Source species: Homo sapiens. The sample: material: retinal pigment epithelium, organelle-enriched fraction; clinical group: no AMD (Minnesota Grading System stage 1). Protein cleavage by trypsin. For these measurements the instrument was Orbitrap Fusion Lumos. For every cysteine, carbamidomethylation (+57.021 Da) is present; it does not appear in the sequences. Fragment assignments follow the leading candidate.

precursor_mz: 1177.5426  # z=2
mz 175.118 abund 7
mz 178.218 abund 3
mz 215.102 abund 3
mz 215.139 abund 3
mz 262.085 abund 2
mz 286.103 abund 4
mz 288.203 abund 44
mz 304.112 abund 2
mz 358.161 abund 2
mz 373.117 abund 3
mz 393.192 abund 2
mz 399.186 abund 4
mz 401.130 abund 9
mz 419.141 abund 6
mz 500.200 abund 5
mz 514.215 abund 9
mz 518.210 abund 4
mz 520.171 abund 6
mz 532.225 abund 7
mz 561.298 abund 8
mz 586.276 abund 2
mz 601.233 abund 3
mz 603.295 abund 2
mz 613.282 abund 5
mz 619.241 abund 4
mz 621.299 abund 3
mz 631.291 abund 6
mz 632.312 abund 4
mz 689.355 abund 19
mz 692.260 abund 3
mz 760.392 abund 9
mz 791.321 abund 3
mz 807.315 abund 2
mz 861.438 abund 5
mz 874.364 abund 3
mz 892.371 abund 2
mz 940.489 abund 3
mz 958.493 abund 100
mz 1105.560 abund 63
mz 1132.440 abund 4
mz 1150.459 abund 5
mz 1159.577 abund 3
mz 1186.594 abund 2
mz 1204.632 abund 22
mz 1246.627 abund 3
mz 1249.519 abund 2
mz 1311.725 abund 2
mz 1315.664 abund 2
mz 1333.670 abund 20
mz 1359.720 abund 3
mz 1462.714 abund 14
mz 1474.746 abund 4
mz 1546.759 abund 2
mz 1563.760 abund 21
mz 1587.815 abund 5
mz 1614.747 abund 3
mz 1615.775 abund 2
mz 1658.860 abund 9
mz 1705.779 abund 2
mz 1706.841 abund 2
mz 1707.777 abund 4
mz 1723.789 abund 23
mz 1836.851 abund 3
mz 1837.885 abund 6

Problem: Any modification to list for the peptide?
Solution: No modification to report.

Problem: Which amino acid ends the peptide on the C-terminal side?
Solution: Arginine, i.e. R.

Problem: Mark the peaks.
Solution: 175.118 -> y1; 215.102 -> b2; 215.139 -> TL internal; 262.085 -> CT internal; 286.103 -> SDT-H2O internal; 288.203 -> y2; 304.112 -> SDT internal; 358.161 -> EEV internal; 419.141 -> DSDT internal; 500.200 -> b5-H2O; 518.210 -> b5; 520.171 -> CTEE internal; 561.298 -> y5; 603.295 -> a6; 613.282 -> b6-H2O; 631.291 -> b6; 689.355 -> y7; 760.392 -> y8; 791.321 -> b7; 861.438 -> y9; 874.364 -> b8-H2O; 892.371 -> b8; 940.489 -> y10-H2O; 958.493 -> y10; 1105.560 -> y11; 1132.440 -> b10-H2O; 1150.459 -> b10; 1204.632 -> y12; 1249.519 -> b11; 1315.664 -> y13-H2O; 1333.670 -> y13; 1462.714 -> y14; 1563.760 -> y15; 1705.779 -> y16-H2O; 1723.789 -> y16

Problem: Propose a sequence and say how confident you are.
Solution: VDSDTLCTEEVFPTAGAGTDLR
Confidence: confident
Could also be: none found

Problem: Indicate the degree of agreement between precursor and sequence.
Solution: We calculate m/z 1177.5445, so the error is -1.6 ppm.

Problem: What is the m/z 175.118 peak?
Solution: At m/z 175.118: y1, corresponding to the last residue (R), charge 1+.

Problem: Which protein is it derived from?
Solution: NADH-ubiquinone oxidoreductase 75 kDa subunit, mitochondrial (NDUFS1, P28331), residues 361 to 382.